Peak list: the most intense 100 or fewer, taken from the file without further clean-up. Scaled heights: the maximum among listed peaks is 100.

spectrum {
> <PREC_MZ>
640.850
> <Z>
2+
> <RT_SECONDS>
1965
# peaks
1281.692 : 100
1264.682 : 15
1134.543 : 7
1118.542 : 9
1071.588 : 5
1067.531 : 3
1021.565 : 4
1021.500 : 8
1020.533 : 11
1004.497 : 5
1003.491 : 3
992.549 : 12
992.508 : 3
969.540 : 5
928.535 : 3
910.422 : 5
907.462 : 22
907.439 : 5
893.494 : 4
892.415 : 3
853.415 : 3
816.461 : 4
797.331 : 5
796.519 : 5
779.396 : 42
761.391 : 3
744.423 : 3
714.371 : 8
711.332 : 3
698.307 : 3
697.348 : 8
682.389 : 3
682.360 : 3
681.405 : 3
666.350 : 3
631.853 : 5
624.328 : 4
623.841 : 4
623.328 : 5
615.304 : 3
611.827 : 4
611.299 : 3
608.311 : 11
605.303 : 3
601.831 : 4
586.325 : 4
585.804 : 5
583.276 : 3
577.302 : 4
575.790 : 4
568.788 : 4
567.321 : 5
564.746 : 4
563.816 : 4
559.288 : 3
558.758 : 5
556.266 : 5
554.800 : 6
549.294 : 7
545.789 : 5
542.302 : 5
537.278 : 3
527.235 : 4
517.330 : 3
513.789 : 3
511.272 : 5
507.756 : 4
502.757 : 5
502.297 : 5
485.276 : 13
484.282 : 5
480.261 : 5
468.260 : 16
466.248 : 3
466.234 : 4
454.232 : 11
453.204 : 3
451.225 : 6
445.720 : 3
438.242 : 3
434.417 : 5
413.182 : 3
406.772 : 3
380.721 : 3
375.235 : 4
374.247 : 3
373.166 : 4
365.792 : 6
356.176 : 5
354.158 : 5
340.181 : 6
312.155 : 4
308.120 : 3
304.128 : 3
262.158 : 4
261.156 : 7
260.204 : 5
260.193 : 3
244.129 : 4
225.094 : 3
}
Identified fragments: 260.193 -> y2 +LK | 374.247 -> y3 +N | 744.423 -> y7 | 928.535 -> y9 +LA | 225.094 -> b2 +HS | 466.234 -> b4 +QL | 537.278 -> b5 +A | 608.311 -> b6 +A | 340.181 -> b7^2+ +A | 907.462 -> b9 +VE | 454.232 -> b9^2+ | 1021.500 -> b10 +N | 485.276 -> y4-H2O | 563.816 -> y11-NH3^2+ | 761.391 -> b8-NH3 | 445.720 -> b9-NH3^2+ | 1003.491 -> b10-H2O | 1004.497 -> b10-NH3 | 559.288 -> b11-NH3^2+ | 438.242 -> a4 | 631.853 -> prec-H2O^2+
Ranked matches:
1) HSQLAAAVENLK - very high, 99%
Modified residues: none; Elemental formula: C55H93N17O18; Calculated mass: 1279.6884 Da; Explained intensity: 19%; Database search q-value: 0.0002; Species: Bos taurus; Measured neutral mass: 1279.685 Da

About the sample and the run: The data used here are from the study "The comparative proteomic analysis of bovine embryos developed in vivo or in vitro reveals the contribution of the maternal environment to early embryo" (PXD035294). Taxonomy: Bos taurus. The study compares the proteome of bovine embryos developed in vivo (recovered from superovulated, inseminated donors) with embryos produced in vitro, to assess the maternal contribution to early development. Pools of 4 grade-1 embryos at five stages (4-6 cell, 8-12 cell, morula, compact morula, blastocyst) were analysed by label-free quantitative nanoLC-MS/MS, with 3-4 pools per origin and stage. Sample conditions: material: pool of 4 embryos; time: 8-12 cell stage. The peptides come from proteins digested with trypsin. The instrument used was timsTOF.